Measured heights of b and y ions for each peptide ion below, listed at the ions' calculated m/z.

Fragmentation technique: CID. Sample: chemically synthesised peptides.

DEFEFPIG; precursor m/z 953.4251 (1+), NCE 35
286.176	9	y3
392.145	10	b3
433.245	10	y4
521.188	17	b4
562.287	5	y5
668.256	100	b5
709.356	5	y6
765.309	6	b6
838.398	7	y7
878.393	30	b7

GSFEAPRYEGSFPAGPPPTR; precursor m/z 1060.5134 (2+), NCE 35
373.219	2	y3
470.272	2	y4
513.772	1	y10++
567.325	9	y5
624.346	10	y6
664.799	1	b12++
695.383	3	y7
713.325	2	b13++
745.363	7	b7
748.844	2	b14++
766.386	4	y14++
777.355	2	b15++
792.436	26	y8
814.913	26	y15++
850.431	100	y16++
874.407	2	b17++
908.426	6	b8
914.952	6	y17++
922.934	5	b18++
939.505	10	y9
973.458	4	b19++
988.487	8	y18++
1026.537	6	y10
1032.003	2	y19++
1037.469	30	b9
1083.558	47	y11
1094.490	2	b10
1181.522	5	b11
1212.601	15	y12
1328.591	18	b12
1375.664	17	y13
1425.643	2	b13
1496.680	9	b14
1553.702	25	b15
1650.755	2	b16
1945.908	3	b19

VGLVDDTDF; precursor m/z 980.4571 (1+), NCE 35
369.250	7	b4
382.161	2	y3
484.277	16	b5
497.188	1	y4
599.304	19	b6
612.215	14	y5
700.351	29	b7
711.283	8	y6
815.378	100	b8
824.367	7	y7
881.389	23	y8

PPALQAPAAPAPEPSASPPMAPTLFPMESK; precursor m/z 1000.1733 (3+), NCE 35
578.330	3	b6
591.281	16	y5
723.362	100	y13++
738.349	13	y6
746.420	3	b8
766.878	9	y14++
802.397	2	y15++
817.457	17	b9
851.433	2	y7
894.439	25	y17++
952.481	2	y8
958.960	1	y18++
985.547	23	b11
1049.534	17	y9
1082.599	2	b12
1091.532	7	y21++
1120.571	6	y10
1127.050	1	y22++
1211.095	2	y24++
1211.642	25	b13
1251.611	2	y11
1348.664	4	y12
1395.727	1	b15
1445.717	18	y13
1466.764	5	b16
1532.749	4	y14
1553.796	32	b17

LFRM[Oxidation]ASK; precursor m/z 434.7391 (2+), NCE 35
147.113	27	y1
226.612	8	y4++
234.145	17	y2
261.160	12	b2
282.652	2	b4++
304.663	15	y5++
305.182	9	y3
318.170	5	b5++
361.686	32	b6++
378.197	42	y6++
417.261	100	b3
452.217	8	y4
564.296	11	b4
608.318	27	y5
635.333	35	b5
722.365	92	b6
755.387	15	y6

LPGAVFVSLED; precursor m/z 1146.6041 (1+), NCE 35
438.271	6	b5
463.203	2	y4
585.340	21	b6
684.408	59	b7
709.340	10	y6
771.440	27	b8
808.409	2	y7
884.524	59	b9
936.467	4	y9
1013.567	100	b10
1033.520	13	y10

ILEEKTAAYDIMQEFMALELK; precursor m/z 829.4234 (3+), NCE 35
260.197	10	y2
356.218	4	b3
357.705	1	b6++
389.239	42	y3
426.238	2	y7++
485.261	4	b4
502.324	42	y4
510.274	5	b9++
554.789	9	y9++
567.787	16	b10++
573.361	40	y5
613.356	4	b5
620.309	15	y10++
624.330	43	b11++
676.851	7	y11++
689.850	14	b12++
704.401	33	y6
714.403	9	b6
753.879	23	b13++
785.440	26	b7
815.896	11	y13++
818.400	49	b14++
851.470	63	y7
856.477	15	b8
886.934	4	y15++
891.935	25	b15++
937.457	7	y16++
957.455	38	b16++
980.512	49	y8
992.973	33	b17++
1001.505	8	y17++
1019.541	25	b9
1049.515	100	b18++
1108.571	56	y9
1114.037	21	b19++
1130.547	12	y19++
1134.568	34	b10
1170.579	44	b20++
1187.089	5	y20++
1239.611	20	y10
1247.652	16	b11
1352.695	2	y11
1378.692	16	b12
1467.722	9	y12

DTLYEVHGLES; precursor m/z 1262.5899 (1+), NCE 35
542.257	25	y5
622.272	5	b5
641.325	10	y6
721.340	9	b6
770.368	4	y7
858.399	42	b7
915.421	38	b8
933.431	7	y8
1028.505	70	b9
1046.515	4	y9
1147.563	17	y10
1157.547	100	b10

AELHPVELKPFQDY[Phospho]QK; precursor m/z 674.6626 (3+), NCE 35
259.604	1	y3++
314.171	2	b3
381.147	1	y5++
451.230	15	b4
454.681	1	y6++
503.208	25	y7++
509.290	6	b9++
518.201	9	y3
548.283	2	b5
557.816	3	b10++
567.255	8	y8++
623.797	13	y9++
631.351	6	b11++
633.228	8	y4
647.351	8	b6
688.318	2	y10++
695.380	2	b12++
737.853	8	y11++
752.893	10	b13++
761.287	1	y5
776.394	10	b7
786.379	100	y12++
854.908	11	y13++
874.408	3	b14++
889.478	13	b8
908.355	4	y6
911.450	7	y14++
938.438	6	b15++
975.972	1	y15++
1005.408	27	y7
1017.573	9	b9
1133.503	2	y8

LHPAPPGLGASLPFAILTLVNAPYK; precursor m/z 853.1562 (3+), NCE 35
310.176	9	y2
348.203	9	b3
407.229	73	y3
419.240	9	b4
420.740	5	b9++
478.266	45	y4
499.775	9	b11++
556.317	50	b12++
566.342	23	y10++
592.309	36	y5
601.861	5	y11++
604.843	5	b13++
675.395	9	y12++
678.377	5	b14++
691.377	95	y6
713.896	27	b15++
723.921	41	y13++
770.438	59	b16++
780.463	14	y14++
804.461	36	y7
823.979	23	y15++
826.980	91	b17++
877.504	55	b18++
888.009	14	y17++
905.509	50	y8
911.510	9	b10
934.046	59	b19++
983.580	41	b20++
1018.593	27	y9
1040.601	100	b21++
1111.626	32	b12
1131.677	18	y10
1154.159	27	y23++
1446.836	32	y13